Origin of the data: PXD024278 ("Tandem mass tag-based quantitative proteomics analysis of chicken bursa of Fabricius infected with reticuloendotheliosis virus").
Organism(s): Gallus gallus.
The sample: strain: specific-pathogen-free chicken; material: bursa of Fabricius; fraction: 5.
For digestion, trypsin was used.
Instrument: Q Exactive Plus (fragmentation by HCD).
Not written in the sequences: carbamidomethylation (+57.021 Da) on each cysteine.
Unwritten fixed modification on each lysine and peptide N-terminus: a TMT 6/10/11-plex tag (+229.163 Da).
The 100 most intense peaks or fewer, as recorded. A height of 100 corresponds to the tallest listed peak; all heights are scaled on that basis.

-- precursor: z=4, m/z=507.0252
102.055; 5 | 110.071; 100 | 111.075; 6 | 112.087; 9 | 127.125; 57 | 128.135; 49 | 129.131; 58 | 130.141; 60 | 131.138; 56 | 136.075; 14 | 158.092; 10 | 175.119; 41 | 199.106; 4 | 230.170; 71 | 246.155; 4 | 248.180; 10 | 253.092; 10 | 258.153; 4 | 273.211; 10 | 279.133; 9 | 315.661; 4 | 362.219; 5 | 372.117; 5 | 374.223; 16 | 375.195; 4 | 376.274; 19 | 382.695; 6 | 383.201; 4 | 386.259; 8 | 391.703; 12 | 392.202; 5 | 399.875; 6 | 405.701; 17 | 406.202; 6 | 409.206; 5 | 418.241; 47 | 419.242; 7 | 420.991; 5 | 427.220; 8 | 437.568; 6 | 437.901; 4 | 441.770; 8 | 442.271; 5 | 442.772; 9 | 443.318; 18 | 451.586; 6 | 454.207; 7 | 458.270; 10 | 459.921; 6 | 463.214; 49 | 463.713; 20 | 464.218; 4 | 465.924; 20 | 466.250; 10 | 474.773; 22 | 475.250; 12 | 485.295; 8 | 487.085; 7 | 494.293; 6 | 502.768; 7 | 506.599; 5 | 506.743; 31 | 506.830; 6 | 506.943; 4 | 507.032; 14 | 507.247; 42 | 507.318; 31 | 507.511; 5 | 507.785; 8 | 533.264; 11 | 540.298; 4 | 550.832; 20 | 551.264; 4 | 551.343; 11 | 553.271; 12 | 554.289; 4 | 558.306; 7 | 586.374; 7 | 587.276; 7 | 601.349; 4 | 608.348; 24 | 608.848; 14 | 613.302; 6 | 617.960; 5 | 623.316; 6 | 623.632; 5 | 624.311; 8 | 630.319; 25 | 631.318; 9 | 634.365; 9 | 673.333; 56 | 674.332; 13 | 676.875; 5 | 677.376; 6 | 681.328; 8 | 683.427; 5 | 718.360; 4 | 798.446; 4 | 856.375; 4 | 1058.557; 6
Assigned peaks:
| m/z | ion |
|---|---|
| 175.12 | y1 +R |
| 418.24 | y4 +AAT |
| 533.26 | y5 +N(deam) |
| 630.32 | y6 +P |
| 315.66 | y6 2+ |
| 494.29 | y7 2+ +K |
| 550.83 | y8 2+ +L |
| 608.35 | y9 2+ +D |
| 676.88 | y10 2+ +H |
| 451.59 | y10 3+ |
| 374.22 | b2 +SG |
| 558.31 | b4 +PS |
| 673.33 | b5 +D |
| 405.70 | b6 2+ +H |
| 463.21 | b7 2+ +D |
| 465.92 | b9 3+ +LK |
| 158.09 | y1-NH3 |
| 258.15 | y2-H2O |
| 613.30 | y6-NH3 |
| 485.30 | y7-H2O 2+ |
| 540.30 | b4-H2O |
| 454.21 | b7-H2O 2+ |
| 502.77 | precursor-NH3 4+ |
| 253.09 | int. DH |
| 586.37 | int. DLK |
| 683.43 | int. DLKP |
| 110.07 | H immonium |
| 112.09 | R-NH3 immonium |
| 230.17 | cleaved tag |
| 127.13 | reporter ion |
| 128.14 | reporter ion |
| 129.13 | reporter ion |
| 130.14 | reporter ion |
| 131.14 | reporter ion |
| 111.08 | H immonium iso1 |
| 406.20 | b6 2+ iso1 |
| 419.24 | y4 iso1 |
| 463.71 | b7 2+ iso1 |
| 464.22 | b7 2+ iso2 |
| 608.85 | y9 2+ iso1 |
| 631.32 | y6 iso1 |
| 674.33 | b5 iso1 |
| 677.38 | y10 2+ iso1 |
Candidates, best first:
- SGPSDHDLKPN(deam)AATR | high, 99%
PTMs: deamidation on N11
Formula: C80[13C]8H143N23[15N]2O29
Precursor mass error: +1.2 ppm
Intensity explained: 65%
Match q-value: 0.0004
Protein match: Phosphatidylinositol 3-kinase catalytic subunit type 3 (PIK3C3, A0A3Q2UDQ7)
Location: 309-323
Precursor neutral mass: 2024.072 Da